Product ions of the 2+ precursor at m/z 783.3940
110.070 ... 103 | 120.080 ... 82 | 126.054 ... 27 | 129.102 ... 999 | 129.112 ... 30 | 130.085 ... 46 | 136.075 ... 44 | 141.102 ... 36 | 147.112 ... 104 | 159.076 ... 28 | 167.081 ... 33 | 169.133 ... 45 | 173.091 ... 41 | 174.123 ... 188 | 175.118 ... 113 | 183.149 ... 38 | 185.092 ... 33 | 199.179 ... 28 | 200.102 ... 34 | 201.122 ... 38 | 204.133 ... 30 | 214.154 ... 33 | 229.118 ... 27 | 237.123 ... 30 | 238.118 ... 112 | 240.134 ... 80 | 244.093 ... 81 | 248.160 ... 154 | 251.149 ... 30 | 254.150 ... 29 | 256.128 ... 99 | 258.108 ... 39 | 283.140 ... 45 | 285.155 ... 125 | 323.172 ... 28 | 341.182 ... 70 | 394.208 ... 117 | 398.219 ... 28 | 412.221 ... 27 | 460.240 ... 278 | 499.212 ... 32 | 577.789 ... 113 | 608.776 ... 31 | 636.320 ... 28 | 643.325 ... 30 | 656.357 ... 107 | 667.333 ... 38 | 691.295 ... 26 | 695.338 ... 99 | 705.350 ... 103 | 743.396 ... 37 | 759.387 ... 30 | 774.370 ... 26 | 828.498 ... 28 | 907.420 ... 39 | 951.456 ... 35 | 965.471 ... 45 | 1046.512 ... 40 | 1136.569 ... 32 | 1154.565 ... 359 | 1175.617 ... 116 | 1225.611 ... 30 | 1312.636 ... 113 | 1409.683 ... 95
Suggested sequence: (cam)-VPSAPGQESPVPDTK
Estimated probability: 90%
Modified residues: carbamidomethylation on the N-terminus | Formula: C67H108N18O25 | Backbone bonds with an ion: 9 of 14 | Neutral mass: 1564.773 Da
Peaks accounted for:
110.070 ... 103 "unknown" | 120.080 ... 82 "unknown" | 126.054 ... 27 "unknown" | 129.102 ... 999 "a1" | 129.112 ... 30 "unknown" | 130.085 ... 46 "y1-NH3" | 136.075 ... 44 "unknown" | 141.102 ... 36 "unknown" | 147.112 ... 104 "y1" | 159.076 ... 28 "internal SA" | 167.081 ... 33 "internal PS-H2O" | 169.133 ... 45 "unknown" | 173.091 ... 41 "unknown" | 174.123 ... 188 "unknown" | 175.118 ... 113 "unknown" | 183.149 ... 38 "unknown" | 185.092 ... 33 "internal PS" | 199.179 ... 28 "unknown" | 200.102 ... 34 "unknown" | 201.122 ... 38 "unknown" | 204.133 ... 30 "unknown" | 214.154 ... 33 "unknown" | 229.118 ... 27 "unknown" | 237.123 ... 30 "unknown" | 238.118 ... 112 "internal PSA-H2O" | 240.134 ... 80 "unknown" | 244.093 ... 81 "unknown" | 248.160 ... 154 "y2" | 251.149 ... 30 "unknown" | 254.150 ... 29 "b2" | 256.128 ... 99 "internal PSA" | 258.108 ... 39 "internal QE" | 283.140 ... 45 "internal PGQ" | 285.155 ... 125 "unknown" | 323.172 ... 28 "b3-H2O" | 341.182 ... 70 "b3" | 394.208 ... 117 "b4-H2O" | 398.219 ... 28 "unknown" | 412.221 ... 27 "b4" | 460.240 ... 278 "y4" | 499.212 ... 32 "internal PGQES" | 577.789 ... 113 "y11^2" | 608.776 ... 31 "unknown" | 636.320 ... 28 "unknown" | 643.325 ... 30 "unknown" | 656.357 ... 107 "y6" | 667.333 ... 38 "unknown" | 691.295 ... 26 "unknown" | 695.338 ... 99 "unknown" | 705.350 ... 103 "y14^2" | 743.396 ... 37 "y7" | 759.387 ... 30 "unknown" | 774.370 ... 26 "unknown" | 828.498 ... 28 "unknown" | 907.420 ... 39 "unknown" | 951.456 ... 35 "unknown" | 965.471 ... 45 "unknown" | 1046.512 ... 40 "unknown" | 1136.569 ... 32 "y11-H2O" | 1154.565 ... 359 "y11" | 1175.617 ... 116 "unknown" | 1225.611 ... 30 "y12" | 1312.636 ... 113 "y13" | 1409.683 ... 95 "y14"

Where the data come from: organism=Mus musculus. Recorded for this sample: genotype: wild type. The proteins underwent trypsin digestion. Fragmentation by HCD; spectra measured on Q Exactive Plus.